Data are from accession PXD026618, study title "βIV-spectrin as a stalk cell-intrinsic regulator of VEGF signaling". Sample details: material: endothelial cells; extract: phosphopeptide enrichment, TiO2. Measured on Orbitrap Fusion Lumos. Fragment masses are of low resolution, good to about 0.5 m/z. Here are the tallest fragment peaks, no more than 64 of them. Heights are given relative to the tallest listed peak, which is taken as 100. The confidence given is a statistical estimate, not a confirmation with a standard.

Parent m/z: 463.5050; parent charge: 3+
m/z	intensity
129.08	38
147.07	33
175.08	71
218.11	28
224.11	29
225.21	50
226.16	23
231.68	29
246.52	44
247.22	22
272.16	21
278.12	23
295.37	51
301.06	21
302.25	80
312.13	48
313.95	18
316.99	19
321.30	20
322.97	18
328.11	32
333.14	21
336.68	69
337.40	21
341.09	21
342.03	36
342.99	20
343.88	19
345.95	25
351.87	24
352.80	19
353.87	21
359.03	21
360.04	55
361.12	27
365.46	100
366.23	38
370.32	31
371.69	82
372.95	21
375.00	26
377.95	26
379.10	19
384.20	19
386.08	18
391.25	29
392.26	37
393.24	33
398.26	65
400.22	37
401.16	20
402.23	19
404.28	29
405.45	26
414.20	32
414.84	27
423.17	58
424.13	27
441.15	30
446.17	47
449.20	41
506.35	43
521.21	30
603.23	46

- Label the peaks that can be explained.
  175.08 -> y1, 312.13 -> y2, 449.20 -> y3, 506.35 -> y4, 603.23 -> y5, 302.25 -> y5++, 386.08 -> y6++, 521.21 -> b4-H3PO4

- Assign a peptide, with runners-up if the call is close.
  S[Phospho]RS[Phospho]KS[Phospho]PGHHR [0.99]